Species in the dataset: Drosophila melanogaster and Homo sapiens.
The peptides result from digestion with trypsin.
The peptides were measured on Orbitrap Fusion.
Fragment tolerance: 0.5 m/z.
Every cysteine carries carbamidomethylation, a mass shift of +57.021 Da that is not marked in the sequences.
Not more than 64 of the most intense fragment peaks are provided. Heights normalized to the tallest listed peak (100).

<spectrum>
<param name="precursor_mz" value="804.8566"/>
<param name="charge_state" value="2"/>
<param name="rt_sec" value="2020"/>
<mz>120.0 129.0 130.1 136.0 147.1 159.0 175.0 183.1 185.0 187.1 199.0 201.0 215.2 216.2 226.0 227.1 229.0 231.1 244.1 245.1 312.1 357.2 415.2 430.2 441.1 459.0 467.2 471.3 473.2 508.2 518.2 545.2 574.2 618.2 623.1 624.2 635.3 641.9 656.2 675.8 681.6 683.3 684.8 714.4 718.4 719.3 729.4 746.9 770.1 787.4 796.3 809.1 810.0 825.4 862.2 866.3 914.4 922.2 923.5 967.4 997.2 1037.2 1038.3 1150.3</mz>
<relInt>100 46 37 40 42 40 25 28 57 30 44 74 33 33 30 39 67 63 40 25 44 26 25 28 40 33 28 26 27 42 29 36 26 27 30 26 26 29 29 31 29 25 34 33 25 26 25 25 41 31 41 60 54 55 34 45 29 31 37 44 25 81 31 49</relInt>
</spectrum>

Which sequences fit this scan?
DLTELDLWDDDMK - secure

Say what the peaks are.
147.1 -> y1 | 508.2 -> y4 | 623.1 -> y5 | 809.1 -> y6 | 922.2 -> y7 | 1037.2 -> y8 | 1150.3 -> y9 | 229.0 -> b2 | 459.0 -> b4 | 129.0 -> y1-H2O | 312.1 -> b3-H2O | 441.1 -> b4-H2O | 201.0 -> a2 | 159.0 -> imm W | 1038.3 -> y8 isotope

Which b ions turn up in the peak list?
b2 and b4.

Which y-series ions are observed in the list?
y1, y4, y5, y6, y7, y8 and y9.

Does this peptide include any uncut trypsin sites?
No, none.